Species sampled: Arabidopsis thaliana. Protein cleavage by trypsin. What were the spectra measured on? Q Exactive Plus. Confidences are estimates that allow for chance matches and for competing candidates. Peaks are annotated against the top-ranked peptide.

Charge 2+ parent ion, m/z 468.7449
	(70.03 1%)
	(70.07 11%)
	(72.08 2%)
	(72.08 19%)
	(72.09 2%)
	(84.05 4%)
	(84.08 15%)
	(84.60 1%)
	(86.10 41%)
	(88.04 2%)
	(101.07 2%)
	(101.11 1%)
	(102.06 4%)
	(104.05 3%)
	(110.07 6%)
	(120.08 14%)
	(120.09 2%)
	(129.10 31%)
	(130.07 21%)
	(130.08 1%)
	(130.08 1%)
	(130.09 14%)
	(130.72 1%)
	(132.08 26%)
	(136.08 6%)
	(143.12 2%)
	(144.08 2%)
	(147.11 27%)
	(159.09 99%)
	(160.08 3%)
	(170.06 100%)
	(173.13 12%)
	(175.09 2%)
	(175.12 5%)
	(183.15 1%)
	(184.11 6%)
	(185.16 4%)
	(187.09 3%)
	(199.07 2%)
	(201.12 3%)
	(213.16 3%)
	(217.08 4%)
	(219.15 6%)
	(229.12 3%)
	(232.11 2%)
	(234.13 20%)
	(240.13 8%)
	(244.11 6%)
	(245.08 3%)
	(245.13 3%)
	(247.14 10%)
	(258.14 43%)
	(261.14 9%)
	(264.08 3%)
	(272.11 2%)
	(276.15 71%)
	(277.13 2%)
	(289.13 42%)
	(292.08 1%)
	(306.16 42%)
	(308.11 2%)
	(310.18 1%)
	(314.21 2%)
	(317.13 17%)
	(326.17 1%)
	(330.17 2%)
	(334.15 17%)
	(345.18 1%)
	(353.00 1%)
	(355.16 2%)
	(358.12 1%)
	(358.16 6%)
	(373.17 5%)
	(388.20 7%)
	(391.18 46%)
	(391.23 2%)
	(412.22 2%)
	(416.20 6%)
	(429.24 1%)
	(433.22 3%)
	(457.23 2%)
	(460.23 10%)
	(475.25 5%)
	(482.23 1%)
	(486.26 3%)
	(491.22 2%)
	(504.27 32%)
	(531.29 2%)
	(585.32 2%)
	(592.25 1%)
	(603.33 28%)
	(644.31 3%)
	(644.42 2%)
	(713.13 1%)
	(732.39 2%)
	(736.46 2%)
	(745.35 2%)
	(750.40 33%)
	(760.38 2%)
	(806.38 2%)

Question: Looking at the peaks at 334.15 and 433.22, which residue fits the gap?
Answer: The step is 99.07; valine (V) has residue mass 99.07 and matches it.

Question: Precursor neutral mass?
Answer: The neutral mass is 935.475 Da, from (m/z − 1.00728) × 2.

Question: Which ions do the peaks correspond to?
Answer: imm V (72.08), imm E-H2O (84.05), imm K-NH3 (84.08), imm L/I (86.10), imm K (101.11), imm E (102.06), imm F (120.08), y1-H2O+ (129.10), y1-NH3+ (130.09), y1+ (147.11), imm W (159.09), int VL-CO (185.16), int LN[Deamidated]-CO (201.12), int VL (213.16), int N[Deamidated]E-CO (217.08), int FV-CO (219.15), int LN[Deamidated] (229.12), int N[Deamidated]E (245.08), int FV (247.14), y2-H2O+ (258.14), y2+ (276.15), a2+ (306.16), b2+ (334.15), int LN[Deamidated]E (358.16), y3-H2O+ (373.17), y3+ (391.18), b3+ (433.22), int VLN[Deamidated]E (457.23), prec-NH3++ (460.23), int FVLN[Deamidated] (475.25), y4-H2O+ (486.26), y4+ (504.27), y5-H2O+ (585.32), y5+ (603.33), b5-NH3+ (644.31), y6-H2O+ (732.39), y6+ (750.40)

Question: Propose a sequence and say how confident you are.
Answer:
1. WFVLN[Deamidated]EK, 0.99